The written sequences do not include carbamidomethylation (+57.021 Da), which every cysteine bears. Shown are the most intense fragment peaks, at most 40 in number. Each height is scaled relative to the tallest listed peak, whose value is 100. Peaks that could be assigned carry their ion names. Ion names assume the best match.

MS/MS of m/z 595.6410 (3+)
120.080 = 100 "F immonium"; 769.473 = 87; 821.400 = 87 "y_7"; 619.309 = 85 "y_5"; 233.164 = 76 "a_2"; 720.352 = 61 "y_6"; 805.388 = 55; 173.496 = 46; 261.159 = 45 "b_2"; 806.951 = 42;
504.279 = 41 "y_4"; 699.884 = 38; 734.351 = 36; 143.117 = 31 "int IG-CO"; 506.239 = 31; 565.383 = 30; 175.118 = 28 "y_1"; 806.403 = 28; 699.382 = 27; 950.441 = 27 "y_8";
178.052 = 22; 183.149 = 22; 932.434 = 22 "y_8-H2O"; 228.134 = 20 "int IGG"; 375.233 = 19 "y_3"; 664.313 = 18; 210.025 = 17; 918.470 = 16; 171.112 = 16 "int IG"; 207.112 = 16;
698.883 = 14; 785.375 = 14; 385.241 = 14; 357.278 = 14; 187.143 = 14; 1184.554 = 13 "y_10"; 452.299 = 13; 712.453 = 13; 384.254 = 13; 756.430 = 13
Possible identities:
* LFIGGLSFETTDESLR - 99%
Precursor error: +1.1 ppm | Share of listed intensity explained: 51% | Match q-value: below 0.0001

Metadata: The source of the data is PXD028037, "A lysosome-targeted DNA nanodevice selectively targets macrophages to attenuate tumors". The sample derives from Mus musculus. The sample was digested using trypsin. Instrument used: Orbitrap Fusion Lumos. Fragmentation used: HCD.